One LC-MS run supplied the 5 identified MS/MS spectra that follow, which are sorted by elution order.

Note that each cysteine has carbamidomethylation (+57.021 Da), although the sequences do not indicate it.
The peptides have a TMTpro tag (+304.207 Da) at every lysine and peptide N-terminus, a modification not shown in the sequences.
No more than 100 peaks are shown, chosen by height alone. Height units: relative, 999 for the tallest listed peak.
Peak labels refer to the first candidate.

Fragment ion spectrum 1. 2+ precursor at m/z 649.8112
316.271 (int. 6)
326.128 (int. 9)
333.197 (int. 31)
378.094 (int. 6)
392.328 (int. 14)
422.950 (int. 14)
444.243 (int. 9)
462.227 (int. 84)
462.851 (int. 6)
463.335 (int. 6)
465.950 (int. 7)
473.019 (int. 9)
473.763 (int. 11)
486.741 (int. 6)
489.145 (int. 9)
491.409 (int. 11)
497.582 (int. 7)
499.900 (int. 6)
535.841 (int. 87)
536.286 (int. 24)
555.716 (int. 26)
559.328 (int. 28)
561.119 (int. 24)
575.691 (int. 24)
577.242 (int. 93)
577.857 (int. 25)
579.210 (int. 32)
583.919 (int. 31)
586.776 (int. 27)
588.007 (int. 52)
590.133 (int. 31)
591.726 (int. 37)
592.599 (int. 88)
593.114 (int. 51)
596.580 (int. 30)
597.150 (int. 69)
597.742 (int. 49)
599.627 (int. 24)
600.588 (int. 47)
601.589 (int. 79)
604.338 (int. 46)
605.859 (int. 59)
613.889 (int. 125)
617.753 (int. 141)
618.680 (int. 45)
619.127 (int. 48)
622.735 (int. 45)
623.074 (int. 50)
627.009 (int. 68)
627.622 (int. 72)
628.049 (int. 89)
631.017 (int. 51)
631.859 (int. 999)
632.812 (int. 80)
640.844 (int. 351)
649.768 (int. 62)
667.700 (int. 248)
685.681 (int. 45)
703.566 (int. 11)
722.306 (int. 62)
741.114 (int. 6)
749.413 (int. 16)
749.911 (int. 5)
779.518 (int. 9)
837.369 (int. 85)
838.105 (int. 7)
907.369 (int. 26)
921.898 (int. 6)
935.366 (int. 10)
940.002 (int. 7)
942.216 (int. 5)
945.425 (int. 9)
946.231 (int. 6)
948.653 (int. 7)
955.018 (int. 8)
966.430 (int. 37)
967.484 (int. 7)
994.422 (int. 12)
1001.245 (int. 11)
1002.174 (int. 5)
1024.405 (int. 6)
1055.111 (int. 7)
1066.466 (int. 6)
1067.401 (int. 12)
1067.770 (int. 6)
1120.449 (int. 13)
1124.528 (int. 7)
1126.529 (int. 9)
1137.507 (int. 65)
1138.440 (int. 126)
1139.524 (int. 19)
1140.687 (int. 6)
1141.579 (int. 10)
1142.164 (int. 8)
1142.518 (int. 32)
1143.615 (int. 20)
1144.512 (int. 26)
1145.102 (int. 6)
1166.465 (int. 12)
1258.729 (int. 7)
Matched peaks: 333.197 is y3 +TGR; 462.227 is y4 +E; 577.242 is y5 +D; 907.369 is y9; 837.369 is b6; 966.430 is b7 +E; 1124.528 is b9 +TG
Peptide matches:
#1 SAGSDDETGR [90%]

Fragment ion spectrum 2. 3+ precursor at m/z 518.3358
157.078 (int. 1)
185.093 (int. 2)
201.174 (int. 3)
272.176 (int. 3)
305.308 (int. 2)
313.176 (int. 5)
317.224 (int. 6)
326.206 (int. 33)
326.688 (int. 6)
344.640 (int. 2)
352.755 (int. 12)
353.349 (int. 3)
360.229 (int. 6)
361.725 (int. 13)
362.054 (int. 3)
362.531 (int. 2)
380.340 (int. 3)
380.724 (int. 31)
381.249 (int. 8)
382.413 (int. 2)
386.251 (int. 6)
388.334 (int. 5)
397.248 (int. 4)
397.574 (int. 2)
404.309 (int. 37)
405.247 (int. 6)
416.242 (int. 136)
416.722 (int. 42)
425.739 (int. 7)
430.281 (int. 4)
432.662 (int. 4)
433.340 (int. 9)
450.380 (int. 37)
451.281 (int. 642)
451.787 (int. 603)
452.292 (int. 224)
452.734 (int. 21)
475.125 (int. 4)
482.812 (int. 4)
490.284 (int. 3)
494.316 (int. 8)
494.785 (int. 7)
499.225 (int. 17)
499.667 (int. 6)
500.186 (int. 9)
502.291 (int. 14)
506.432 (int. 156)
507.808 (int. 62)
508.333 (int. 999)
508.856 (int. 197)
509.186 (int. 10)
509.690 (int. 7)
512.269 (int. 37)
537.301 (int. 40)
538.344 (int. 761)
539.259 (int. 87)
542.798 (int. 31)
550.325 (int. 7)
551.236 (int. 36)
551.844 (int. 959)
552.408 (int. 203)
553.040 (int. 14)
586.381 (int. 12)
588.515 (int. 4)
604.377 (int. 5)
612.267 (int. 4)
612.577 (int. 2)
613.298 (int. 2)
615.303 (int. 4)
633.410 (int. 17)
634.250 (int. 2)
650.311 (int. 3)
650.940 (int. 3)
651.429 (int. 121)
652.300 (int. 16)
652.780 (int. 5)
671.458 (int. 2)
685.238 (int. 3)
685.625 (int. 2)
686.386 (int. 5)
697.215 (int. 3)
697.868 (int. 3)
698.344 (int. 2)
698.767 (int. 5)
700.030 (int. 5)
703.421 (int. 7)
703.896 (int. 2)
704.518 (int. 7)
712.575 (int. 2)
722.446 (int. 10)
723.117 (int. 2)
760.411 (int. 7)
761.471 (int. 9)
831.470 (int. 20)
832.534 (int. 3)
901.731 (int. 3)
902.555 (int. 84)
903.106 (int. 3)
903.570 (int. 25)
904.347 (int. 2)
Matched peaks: 538.344 is y2 +SK; 651.429 is y3 +I; 722.446 is y4 +A; 397.248 is y5^2 +A; 604.377 is b3 +VIS; 902.555 is b7; 633.410 is y3-18; 317.224 is y3-18^2; 832.534 is y6-18; 586.381 is b3-18; 903.570 is b7+i
Peptide matches:
#1 VISVGAAISK [90%]

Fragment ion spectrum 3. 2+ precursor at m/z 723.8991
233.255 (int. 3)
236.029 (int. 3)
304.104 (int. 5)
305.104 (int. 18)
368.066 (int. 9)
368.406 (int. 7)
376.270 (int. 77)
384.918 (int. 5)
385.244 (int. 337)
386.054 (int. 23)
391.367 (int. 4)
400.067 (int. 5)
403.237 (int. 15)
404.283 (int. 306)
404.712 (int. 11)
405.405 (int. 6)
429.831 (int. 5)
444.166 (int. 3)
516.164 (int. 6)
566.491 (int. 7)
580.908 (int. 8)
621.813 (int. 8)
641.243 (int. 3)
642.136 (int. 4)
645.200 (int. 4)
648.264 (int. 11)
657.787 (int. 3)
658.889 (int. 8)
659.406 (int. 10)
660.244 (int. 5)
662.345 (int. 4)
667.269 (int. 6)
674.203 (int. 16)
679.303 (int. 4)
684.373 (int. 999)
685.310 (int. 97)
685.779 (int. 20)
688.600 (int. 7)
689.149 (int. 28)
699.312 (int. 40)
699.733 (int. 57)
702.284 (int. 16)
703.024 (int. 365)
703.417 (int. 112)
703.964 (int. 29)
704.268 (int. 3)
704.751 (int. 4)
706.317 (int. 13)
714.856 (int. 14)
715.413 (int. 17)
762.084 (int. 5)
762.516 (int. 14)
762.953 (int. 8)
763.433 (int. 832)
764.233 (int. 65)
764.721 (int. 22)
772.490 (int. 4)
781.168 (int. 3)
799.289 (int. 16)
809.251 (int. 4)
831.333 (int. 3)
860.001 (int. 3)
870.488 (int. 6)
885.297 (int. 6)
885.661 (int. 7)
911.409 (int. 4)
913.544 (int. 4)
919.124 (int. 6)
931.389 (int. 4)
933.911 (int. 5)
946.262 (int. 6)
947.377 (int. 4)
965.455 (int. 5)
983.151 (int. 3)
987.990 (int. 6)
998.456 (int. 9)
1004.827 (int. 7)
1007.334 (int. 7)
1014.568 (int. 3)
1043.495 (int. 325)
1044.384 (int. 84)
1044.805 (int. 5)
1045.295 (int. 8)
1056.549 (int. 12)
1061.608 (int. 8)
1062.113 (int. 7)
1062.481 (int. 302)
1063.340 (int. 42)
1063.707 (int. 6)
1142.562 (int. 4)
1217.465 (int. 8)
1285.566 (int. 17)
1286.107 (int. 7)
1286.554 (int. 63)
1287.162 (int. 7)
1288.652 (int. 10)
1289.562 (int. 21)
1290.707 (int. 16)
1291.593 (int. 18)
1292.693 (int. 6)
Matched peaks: 385.244 is y3 +PLR; 684.373 is y6 +PSD; 1043.495 is y9 +PFD; 404.283 is b1 +V; 763.433 is b4 +PFD; 715.413 is parent-17^2
Peptide matches:
#1 VPFDPSDPLR [90%]

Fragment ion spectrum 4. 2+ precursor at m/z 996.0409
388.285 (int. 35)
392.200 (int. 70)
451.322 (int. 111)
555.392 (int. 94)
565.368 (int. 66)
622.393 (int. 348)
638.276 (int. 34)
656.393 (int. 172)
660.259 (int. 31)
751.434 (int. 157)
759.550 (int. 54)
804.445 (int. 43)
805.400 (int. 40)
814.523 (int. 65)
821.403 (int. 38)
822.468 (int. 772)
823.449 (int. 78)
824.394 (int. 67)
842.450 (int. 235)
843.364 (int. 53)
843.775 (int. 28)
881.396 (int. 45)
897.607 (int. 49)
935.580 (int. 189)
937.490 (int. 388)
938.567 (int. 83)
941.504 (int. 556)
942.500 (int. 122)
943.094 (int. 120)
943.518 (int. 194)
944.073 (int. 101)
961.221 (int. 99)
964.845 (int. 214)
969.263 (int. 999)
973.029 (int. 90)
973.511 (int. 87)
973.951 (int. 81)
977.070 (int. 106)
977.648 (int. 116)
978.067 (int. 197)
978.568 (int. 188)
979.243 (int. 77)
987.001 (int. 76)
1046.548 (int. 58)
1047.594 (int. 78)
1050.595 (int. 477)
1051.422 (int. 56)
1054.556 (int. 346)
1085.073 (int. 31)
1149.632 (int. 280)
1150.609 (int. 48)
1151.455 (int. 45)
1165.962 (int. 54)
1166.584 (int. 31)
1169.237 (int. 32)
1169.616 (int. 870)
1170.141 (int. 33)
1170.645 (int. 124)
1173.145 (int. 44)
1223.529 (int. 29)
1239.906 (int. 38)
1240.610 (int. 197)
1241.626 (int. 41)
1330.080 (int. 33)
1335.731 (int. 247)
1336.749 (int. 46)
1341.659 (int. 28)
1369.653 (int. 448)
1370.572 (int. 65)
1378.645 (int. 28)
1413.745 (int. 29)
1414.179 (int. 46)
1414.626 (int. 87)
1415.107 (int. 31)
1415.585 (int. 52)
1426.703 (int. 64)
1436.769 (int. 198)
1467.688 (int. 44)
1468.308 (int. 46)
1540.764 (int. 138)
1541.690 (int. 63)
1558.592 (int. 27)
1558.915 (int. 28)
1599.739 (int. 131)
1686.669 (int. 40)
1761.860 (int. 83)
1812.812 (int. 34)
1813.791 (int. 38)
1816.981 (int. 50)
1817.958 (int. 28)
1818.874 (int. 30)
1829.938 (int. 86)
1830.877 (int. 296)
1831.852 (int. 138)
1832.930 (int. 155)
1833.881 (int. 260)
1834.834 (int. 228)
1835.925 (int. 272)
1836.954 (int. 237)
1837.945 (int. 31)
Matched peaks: 451.322 is y1 +K; 565.368 is y2 +N; 622.393 is y3 +G; 751.434 is y4 +E; 822.468 is y5 +A; 937.490 is y6 +D; 1050.595 is y7 +L; 1149.632 is y8 +V; 1335.731 is y9 +W; 1436.769 is y10 +T; 842.450 is b4; 941.504 is b5 +V; 1054.556 is b6 +L; 1169.616 is b7 +D; 1240.610 is b8 +A; 1369.653 is b9 +E; 1426.703 is b10 +G; 1540.764 is b11 +N; 804.445 is y5-18; 824.394 is b4-18; 987.001 is parent-18^2; 942.500 is b5+i; 1241.626 is b8+i; 1336.749 is y9+i
Peptide matches:
#1 SYTWVLDAEGNK [99%]

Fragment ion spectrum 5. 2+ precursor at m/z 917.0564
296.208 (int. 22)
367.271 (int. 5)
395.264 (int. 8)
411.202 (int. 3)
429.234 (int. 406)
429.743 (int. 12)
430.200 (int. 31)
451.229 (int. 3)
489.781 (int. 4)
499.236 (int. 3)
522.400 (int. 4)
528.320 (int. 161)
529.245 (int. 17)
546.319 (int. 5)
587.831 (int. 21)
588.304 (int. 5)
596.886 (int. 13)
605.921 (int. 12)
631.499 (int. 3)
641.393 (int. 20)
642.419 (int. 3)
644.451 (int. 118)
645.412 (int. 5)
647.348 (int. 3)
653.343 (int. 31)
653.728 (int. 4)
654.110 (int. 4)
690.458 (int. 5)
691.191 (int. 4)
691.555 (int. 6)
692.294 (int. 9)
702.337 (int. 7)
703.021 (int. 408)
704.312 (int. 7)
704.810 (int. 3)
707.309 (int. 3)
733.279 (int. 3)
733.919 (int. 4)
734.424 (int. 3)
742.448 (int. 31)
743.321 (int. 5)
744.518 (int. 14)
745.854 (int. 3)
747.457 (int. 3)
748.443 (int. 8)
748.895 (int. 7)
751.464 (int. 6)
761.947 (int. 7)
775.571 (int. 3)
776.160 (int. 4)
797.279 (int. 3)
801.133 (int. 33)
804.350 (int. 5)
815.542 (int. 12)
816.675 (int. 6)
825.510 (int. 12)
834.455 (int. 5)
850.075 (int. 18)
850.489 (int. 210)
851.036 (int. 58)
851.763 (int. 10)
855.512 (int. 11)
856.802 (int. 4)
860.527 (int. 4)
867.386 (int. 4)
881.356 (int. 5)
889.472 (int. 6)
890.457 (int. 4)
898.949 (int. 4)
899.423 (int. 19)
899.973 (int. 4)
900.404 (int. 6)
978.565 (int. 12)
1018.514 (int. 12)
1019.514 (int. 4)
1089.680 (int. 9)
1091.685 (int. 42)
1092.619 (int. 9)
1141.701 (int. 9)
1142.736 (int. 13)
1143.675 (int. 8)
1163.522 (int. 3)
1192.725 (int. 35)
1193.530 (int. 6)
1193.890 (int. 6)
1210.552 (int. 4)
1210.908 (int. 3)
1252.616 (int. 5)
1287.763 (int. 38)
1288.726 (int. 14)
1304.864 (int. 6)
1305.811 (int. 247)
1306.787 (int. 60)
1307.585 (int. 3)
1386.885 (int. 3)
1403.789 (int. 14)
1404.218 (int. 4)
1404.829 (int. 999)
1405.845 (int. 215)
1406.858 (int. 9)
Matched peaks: 429.234 is y4; 528.320 is y5 +V; 641.393 is y6 +L; 742.448 is y7 +T; 855.512 is y8 +L; 744.518 is b5; 815.542 is b6 +A; 978.565 is b7 +Y; 1091.685 is b8 +L; 1192.725 is b9 +T; 1305.811 is b10 +L; 1404.829 is b11 +V; 1287.763 is b10-18; 1386.885 is b11-18; 395.264 is int VPVV; 1405.845 is b11+i; 1406.858 is b11+2i
Peptide matches:
#1 GVLGIAYLTLVPVVD [99%]

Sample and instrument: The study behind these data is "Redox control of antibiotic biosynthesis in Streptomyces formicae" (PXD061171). Taxon: Streptomyces formicae. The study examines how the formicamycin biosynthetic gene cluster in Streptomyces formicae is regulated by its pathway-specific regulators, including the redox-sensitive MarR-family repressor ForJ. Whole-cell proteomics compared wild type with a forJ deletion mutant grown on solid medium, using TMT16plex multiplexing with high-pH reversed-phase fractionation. Sample details: material: whole-cell biomass; medium: SFM agar; time: 5 days growth. The proteins were cleaved with trypsin. MS/MS on Orbitrap Eclipse, fragmentation by CID.